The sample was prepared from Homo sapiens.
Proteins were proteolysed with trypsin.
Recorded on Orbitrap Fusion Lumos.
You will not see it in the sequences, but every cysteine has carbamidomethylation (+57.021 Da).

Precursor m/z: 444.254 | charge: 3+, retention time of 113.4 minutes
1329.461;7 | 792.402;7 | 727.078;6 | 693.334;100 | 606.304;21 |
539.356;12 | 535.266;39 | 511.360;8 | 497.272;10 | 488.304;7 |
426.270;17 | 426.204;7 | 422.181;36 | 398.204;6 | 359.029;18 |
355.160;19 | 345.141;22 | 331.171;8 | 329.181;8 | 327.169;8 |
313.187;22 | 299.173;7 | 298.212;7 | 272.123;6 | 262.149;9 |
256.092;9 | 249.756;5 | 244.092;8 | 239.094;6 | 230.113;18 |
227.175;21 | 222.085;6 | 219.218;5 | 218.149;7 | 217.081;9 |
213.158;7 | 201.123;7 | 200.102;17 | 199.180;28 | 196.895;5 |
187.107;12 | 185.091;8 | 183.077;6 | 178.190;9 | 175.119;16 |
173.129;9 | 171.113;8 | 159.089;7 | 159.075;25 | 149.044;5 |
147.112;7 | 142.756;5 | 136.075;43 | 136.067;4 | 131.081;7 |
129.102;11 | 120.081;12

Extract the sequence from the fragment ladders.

The precursor is at m/z 444.254, its charge is 3+, and its neutral mass is 1329.740 Da.

y fragments, read from the C-terminus, starting with one water and one proton (19.018):
y1 175.119: +156.101 = R
y2 262.149: +87.030 = S
y3 422.181: +160.032 = C(+57.02)
y4 535.266: +113.085 = L/I
y5 606.304: +71.038 = A
y6 693.334: +87.030 = S
y7 792.402: +99.068 = V
End of the y ladder to MH+: 538.35 = an open gap

b-ion ladder, read starting at the N-terminus, from a single proton (1.007):
b2 227.175: +226.168 = tentatively L/I + L/I
b3 298.212: +71.037 = A
b4 426.270: +128.058 = Q
b5 539.356: +113.086 = L/I

These steps get as far as [gap 226.168]AQLVSALCSR, leaving the gaps open. Leu and Ile weigh the same, so both are written L.

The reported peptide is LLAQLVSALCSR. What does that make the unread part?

The gap of 226.168 is LL, calculated 226.168.
The whole peptide comes to 1329.744 Da, against 1329.740 measured.

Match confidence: 99%
Peak identities: internal-SA-CO at 131.081, internal-SA at 159.075, y1 at 175.119, internal-VS at 187.107, a2 at 199.180, internal-AQ at 200.102, internal-LV at 213.158, b2 at 227.175, y2 at 262.149, b3 at 298.212, internal-LAQ at 313.187, y3 at 422.181, b4 at 426.270, a5 at 511.360, y4 at 535.266, b5 at 539.356, y5 at 606.304, y6 at 693.334, y7 at 792.402